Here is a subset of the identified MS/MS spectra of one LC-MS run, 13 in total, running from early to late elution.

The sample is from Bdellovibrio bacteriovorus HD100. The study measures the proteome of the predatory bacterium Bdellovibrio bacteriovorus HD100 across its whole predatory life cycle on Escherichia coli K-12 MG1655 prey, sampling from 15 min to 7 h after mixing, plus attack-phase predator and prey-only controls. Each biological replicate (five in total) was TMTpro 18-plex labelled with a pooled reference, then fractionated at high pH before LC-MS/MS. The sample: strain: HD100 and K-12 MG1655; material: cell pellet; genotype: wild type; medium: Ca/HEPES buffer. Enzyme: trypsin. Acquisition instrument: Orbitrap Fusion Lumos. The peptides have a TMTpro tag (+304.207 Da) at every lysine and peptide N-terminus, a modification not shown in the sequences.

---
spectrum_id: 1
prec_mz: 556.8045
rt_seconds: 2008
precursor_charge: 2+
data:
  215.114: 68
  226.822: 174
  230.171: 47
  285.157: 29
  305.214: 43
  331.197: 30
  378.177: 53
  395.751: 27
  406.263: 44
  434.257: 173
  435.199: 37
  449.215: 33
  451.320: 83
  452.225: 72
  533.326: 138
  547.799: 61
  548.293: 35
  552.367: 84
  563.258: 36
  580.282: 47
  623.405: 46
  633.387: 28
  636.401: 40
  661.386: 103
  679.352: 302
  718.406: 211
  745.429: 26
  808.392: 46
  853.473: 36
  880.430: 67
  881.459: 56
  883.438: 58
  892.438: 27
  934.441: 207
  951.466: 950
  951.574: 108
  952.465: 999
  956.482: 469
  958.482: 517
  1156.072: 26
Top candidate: EVQGYGR
Confidence: 0.99
What each peak is: y4+ = 452.225 | y5+ = 580.282 | y6+ = 679.352 | b1+ = 434.257 | b2+ = 533.326 | b3+ = 661.386 | b4+ = 718.406 | y2-NH3+ = 215.114 | y3-NH3+ = 378.177 | y4-NH3+ = 435.199 | y5-NH3+ = 563.258 | a1+ = 406.263 | a3+ = 633.387 | precursor-H2O++ = 547.799 | precursor-NH3++ = 548.293 | int VQG = 285.157 | tag ion = 305.214

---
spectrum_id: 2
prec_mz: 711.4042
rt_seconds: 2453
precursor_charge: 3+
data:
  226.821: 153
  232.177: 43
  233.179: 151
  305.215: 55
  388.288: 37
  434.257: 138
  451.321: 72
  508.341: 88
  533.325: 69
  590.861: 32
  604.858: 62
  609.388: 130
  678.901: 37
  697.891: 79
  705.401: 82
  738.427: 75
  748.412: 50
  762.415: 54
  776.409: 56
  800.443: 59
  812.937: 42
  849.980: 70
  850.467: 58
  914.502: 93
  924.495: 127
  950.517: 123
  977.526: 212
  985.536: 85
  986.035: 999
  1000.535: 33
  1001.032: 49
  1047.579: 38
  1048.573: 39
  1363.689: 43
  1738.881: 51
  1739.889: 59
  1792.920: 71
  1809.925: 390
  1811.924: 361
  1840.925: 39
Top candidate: EVNEKGEETGK
Confidence: 0.99
What each peak is: y1+ = 451.321 | y2+ = 508.341 | y3+ = 609.388 | y4+ = 738.427 | y6+ = 924.495 | y7++ = 678.901 | y9++ = 800.443 | y10++ = 849.980 | b1+ = 434.257 | b2+ = 533.325 | b4+ = 776.409 | b5++ = 604.858 | b7++ = 697.891 | b8++ = 762.415 | b9++ = 812.937 | a4+ = 748.412 | precursor-H2O+++ = 705.401 | tag ion = 305.215

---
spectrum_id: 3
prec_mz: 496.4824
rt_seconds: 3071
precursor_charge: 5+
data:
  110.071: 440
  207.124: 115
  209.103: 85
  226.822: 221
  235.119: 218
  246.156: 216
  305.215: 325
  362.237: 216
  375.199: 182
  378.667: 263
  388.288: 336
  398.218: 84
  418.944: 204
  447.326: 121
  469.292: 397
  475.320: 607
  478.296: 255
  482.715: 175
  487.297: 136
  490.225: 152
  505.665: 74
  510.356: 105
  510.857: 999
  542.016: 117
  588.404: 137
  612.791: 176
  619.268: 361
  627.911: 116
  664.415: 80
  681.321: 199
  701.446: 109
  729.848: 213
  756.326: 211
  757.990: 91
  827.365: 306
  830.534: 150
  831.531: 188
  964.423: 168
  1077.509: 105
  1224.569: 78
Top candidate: GIIKPHFLHAHEDEAR
Confidence: 0.99
What each peak is: y2+ = 246.156 | y3+ = 375.199 | y4+ = 490.225 | y5+ = 619.268 | y6+ = 756.326 | y6++ = 378.667 | y7+ = 827.365 | y8+ = 964.423 | y8++ = 482.715 | y9+ = 1077.509 | y10+ = 1224.569 | y10++ = 612.791 | y11++ = 681.321 | y12++ = 729.848 | b1+ = 362.237 | b2+ = 475.320 | b3+ = 588.404 | b4++ = 510.857 | b6++ = 627.911 | b6+++ = 418.944 | b7++ = 701.446 | b8++ = 757.990 | b8+++ = 505.665 | a2+ = 447.326 | int PH-CO = 207.124 | int HA = 209.103 | int PH = 235.119 | int HFL = 398.218 | imm(H) = 110.071 | tag ion = 305.215

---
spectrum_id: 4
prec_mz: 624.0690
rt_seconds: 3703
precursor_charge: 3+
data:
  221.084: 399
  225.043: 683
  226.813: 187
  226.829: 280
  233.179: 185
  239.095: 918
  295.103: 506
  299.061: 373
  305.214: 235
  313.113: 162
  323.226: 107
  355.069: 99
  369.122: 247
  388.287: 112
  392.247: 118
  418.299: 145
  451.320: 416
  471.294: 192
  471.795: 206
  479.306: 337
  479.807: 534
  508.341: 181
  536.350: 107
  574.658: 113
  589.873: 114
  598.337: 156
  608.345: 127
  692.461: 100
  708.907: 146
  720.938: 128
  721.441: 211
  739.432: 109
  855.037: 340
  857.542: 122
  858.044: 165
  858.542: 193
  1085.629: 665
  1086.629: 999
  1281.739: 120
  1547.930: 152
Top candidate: LNKVDQLK
Confidence: 0.90
What each peak is: y1+ = 451.320 | y3+ = 692.461 | b1+ = 418.299 | b5++ = 589.873 | tag ion = 305.214

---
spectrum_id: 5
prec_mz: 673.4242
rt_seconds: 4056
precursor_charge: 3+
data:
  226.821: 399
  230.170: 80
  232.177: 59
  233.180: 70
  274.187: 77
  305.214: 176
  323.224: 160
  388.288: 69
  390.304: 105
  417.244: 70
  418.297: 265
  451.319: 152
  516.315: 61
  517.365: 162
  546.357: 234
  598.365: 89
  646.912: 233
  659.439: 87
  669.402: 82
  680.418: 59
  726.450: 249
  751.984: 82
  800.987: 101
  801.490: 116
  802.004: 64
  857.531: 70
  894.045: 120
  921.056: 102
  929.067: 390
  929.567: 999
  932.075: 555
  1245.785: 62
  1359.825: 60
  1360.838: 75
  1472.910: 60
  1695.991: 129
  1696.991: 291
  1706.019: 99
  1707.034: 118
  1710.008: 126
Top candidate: LQINSKPIVIER
Confidence: 0.99
What each peak is: y3+ = 417.244 | y4+ = 516.315 | y6+ = 726.450 | y8+ = 1245.785 | y9+ = 1359.825 | y9++ = 680.418 | y10+ = 1472.910 | y11++ = 800.987 | b1+ = 418.297 | b2+ = 546.357 | b3+ = 659.439 | b6++ = 646.912 | b8++ = 751.984 | a1+ = 390.304 | tag ion = 305.214 | y11++ M+1 = 801.490 | y9+ M+1 = 1360.838

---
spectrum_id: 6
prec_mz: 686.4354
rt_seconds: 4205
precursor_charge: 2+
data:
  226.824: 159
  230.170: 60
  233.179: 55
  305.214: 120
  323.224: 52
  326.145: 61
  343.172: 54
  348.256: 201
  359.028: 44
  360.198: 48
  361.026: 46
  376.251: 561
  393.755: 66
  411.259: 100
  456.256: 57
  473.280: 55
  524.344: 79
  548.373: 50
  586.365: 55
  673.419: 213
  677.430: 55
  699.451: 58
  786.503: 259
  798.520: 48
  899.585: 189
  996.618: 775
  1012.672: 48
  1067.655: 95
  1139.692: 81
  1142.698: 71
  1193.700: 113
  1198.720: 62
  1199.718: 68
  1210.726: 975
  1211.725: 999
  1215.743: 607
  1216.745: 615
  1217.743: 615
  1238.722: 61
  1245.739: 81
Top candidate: APTVLIIGQR
Confidence: 0.99
What each peak is: y3+ = 360.198 | y4+ = 473.280 | y5+ = 586.365 | y6+ = 699.451 | y7+ = 798.520 | y9+ = 996.618 | b1+ = 376.251 | b4+ = 673.419 | b5+ = 786.503 | b6+ = 899.585 | b7+ = 1012.672 | y3-NH3+ = 343.172 | y4-NH3+ = 456.256 | a1+ = 348.256 | precursor-H2O++ = 677.430 | int PTVL = 411.259 | int PTVLI = 524.344 | tag ion = 305.214

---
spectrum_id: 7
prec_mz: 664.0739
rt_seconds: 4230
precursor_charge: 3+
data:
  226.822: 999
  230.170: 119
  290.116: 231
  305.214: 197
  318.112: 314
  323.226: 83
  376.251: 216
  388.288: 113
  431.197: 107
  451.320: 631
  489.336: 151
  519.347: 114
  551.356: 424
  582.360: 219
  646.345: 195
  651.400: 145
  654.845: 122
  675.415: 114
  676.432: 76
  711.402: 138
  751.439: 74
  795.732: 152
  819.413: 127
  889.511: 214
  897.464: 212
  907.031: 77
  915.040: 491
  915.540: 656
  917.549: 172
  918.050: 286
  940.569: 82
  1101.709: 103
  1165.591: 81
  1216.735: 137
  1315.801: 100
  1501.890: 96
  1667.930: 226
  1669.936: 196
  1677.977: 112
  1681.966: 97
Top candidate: AIWVDQGPVLKR
Confidence: 0.90
What each peak is: y7+ = 1101.709 | y7++ = 551.356 | y8+ = 1216.735 | y9+ = 1315.801 | y10+ = 1501.890 | y10++ = 751.439 | b1+ = 376.251 | b2+ = 489.336 | b3+ = 675.415 | b5+ = 889.511 | tag ion = 305.214

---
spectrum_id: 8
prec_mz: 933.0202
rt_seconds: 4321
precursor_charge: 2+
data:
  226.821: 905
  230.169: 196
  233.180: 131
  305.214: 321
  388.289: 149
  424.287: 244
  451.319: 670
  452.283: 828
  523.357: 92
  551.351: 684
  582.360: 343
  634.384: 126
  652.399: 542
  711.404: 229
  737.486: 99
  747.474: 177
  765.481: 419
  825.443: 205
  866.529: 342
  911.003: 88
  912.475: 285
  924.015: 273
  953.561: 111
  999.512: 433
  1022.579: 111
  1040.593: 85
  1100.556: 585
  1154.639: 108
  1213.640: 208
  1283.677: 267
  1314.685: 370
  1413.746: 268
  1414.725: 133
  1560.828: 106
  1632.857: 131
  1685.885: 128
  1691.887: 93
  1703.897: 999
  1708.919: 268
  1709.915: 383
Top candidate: FVTLTSSNEMK
Confidence: 0.99
What each peak is: y1+ = 451.319 | y2+ = 582.360 | y3+ = 711.404 | y4+ = 825.443 | y5+ = 912.475 | y6+ = 999.512 | y7+ = 1100.556 | y8+ = 1213.640 | y9+ = 1314.685 | y10+ = 1413.746 | b1+ = 452.283 | b2+ = 551.351 | b3+ = 652.399 | b4+ = 765.481 | b5+ = 866.529 | b6+ = 953.561 | b7+ = 1040.593 | b8+ = 1154.639 | b9+ = 1283.677 | b10+ = 1414.725 | b3-H2O+ = 634.384 | b4-H2O+ = 747.474 | b7-H2O+ = 1022.579 | a1+ = 424.287 | a2+ = 523.357 | a4+ = 737.486 | precursor-H2O++ = 924.015 | tag ion = 305.214

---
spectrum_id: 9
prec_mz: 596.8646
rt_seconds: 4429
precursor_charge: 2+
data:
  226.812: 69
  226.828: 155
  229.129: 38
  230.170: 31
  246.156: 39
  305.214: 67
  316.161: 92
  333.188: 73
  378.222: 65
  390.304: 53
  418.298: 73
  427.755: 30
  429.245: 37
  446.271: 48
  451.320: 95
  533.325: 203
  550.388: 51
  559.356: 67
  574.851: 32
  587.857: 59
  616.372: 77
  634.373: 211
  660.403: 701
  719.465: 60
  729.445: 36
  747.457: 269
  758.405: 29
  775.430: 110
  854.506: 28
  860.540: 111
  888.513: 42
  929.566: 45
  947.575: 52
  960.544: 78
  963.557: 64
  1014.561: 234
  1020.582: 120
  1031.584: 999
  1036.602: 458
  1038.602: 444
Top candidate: LDTLLSAR
Confidence: 0.99
What each peak is: y2+ = 246.156 | y3+ = 333.188 | y4+ = 446.271 | y5+ = 559.356 | y6+ = 660.403 | y7+ = 775.430 | b1+ = 418.298 | b2+ = 533.325 | b3+ = 634.373 | b4+ = 747.457 | b5+ = 860.540 | b6+ = 947.575 | y2-NH3+ = 229.129 | y3-NH3+ = 316.161 | y4-NH3+ = 429.245 | y7-NH3+ = 758.405 | b4-H2O+ = 729.445 | b6-H2O+ = 929.566 | a1+ = 390.304 | a4+ = 719.465 | precursor-H2O++ = 587.857 | tag ion = 305.214

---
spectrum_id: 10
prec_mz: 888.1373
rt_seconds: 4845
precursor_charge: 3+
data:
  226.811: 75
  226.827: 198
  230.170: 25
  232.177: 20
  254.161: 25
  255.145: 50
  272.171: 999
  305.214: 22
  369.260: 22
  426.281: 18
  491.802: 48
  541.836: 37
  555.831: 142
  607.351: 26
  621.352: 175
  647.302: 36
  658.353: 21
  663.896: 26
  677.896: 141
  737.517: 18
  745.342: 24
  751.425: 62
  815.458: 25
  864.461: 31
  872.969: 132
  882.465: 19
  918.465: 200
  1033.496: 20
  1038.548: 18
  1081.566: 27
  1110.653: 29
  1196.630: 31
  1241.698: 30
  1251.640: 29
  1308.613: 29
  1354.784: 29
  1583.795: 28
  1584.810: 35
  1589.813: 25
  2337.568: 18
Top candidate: KNMQMIFQDPYASLDPR
Confidence: 0.99
What each peak is: y2+ = 272.171 | y6+ = 658.353 | y8+ = 918.465 | y9+ = 1033.496 | y11+ = 1308.613 | b1+ = 737.517 | b1++ = 369.260 | b2++ = 426.281 | b3++ = 491.802 | b4+ = 1110.653 | b4++ = 555.831 | b5+ = 1241.698 | b5++ = 621.352 | b6+ = 1354.784 | b6++ = 677.896 | b7++ = 751.425 | b8++ = 815.458 | b9++ = 872.969 | b12++ = 1038.548 | y2-H2O+ = 254.161 | y2-NH3+ = 255.145 | b9-NH3++ = 864.461 | precursor-NH3+++ = 882.465 | int PYASLD = 647.302 | tag ion = 305.214

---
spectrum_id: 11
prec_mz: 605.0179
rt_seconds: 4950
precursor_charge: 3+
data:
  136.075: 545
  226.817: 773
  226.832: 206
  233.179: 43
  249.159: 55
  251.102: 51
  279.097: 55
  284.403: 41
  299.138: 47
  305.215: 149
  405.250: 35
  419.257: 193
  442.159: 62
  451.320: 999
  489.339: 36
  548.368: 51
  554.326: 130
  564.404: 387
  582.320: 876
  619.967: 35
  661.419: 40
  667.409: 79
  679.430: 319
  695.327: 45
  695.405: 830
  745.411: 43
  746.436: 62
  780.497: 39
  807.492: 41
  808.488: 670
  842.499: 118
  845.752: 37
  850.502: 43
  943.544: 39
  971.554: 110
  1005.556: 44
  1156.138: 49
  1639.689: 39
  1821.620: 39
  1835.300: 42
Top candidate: NYILYYDLK
Confidence: 0.99
What each peak is: y1+ = 451.320 | y2+ = 564.404 | y3+ = 679.430 | y4+ = 842.499 | y5+ = 1005.556 | b1+ = 419.257 | b2+ = 582.320 | b3+ = 695.405 | b4+ = 808.488 | b5+ = 971.554 | y3-H2O+ = 661.419 | a2+ = 554.326 | a3+ = 667.409 | a4+ = 780.497 | int YD-CO = 251.102 | int YD = 279.097 | int YYD = 442.159 | imm(Y) = 136.075 | tag ion = 305.215

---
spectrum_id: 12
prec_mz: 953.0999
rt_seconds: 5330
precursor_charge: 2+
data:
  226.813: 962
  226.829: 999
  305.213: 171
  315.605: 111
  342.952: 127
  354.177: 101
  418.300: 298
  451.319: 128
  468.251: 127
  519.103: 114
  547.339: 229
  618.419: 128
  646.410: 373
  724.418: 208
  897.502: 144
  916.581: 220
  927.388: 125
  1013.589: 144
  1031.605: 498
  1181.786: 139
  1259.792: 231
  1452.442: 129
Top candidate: IEVPVLIISGEK
Confidence: 0.90
What each peak is: y1+ = 451.319 | y4+ = 724.418 | y9+ = 1259.792 | b1+ = 418.300 | b2+ = 547.339 | b3+ = 646.410 | b8+ = 1181.786 | a3+ = 618.419 | tag ion = 305.213

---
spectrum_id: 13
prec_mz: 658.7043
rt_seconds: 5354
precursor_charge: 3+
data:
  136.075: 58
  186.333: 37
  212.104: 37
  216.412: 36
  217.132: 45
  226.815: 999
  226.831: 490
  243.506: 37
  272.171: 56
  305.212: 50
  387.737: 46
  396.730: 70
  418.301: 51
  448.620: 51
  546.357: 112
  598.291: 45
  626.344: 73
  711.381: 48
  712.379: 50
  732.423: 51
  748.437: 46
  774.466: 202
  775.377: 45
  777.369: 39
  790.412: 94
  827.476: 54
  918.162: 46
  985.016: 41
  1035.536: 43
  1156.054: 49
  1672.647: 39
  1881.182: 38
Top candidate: LQVELAQLLDQM[Oxidation]PR
Confidence: 0.90
What each peak is: y2+ = 272.171 | y6+ = 775.377 | b1+ = 418.301 | b2+ = 546.357 | b4+ = 774.466 | y5-CH4SO+ = 598.291 | y6-CH4SO+ = 711.381 | tag ion = 305.212